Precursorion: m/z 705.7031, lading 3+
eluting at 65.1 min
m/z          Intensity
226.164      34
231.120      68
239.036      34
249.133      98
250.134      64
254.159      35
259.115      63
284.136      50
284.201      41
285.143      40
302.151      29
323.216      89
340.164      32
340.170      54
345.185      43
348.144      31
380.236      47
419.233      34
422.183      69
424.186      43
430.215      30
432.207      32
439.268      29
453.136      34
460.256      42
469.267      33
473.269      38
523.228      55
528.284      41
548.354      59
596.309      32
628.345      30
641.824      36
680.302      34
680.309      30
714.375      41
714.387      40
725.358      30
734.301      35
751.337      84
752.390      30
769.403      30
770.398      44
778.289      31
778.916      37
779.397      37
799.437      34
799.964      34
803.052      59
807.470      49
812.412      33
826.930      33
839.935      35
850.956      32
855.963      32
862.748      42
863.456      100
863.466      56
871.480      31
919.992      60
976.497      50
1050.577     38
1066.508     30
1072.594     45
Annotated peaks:
| m/z | ion |
|---|---|
| 284.14 | y2 +HQ |
| 751.34 | y6 |
| 976.50 | y8 +PK |
| 863.46 | y16^2 |
| 919.99 | y17^2 +L |
| 523.23 | y4-17 |
| 769.40 | y14-18^2 |
Sequence: EFLGLEAGPPKPKPNQQHQ [90%]
PTMs: none | Chemical formula: C95H147N27O28 | Calculated monoisotopic mass: 2114.0909 Da | Share of listed intensity explained: 15% | Measured neutral mass: 2114.087 Da | Specificity: one end was not made by the enzyme

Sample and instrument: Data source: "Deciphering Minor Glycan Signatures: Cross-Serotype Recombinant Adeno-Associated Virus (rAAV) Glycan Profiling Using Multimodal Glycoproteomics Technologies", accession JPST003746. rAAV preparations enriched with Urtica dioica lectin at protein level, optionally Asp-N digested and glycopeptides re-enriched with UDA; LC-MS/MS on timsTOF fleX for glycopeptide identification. The sample: organism: adeno-associated virus (recombinant vector); strain: AAV serotype 5; material: purified recombinant AAV vector preparation. Digestion was done with Asp-N. Instrument used: timsTOF fleX MALDI-2.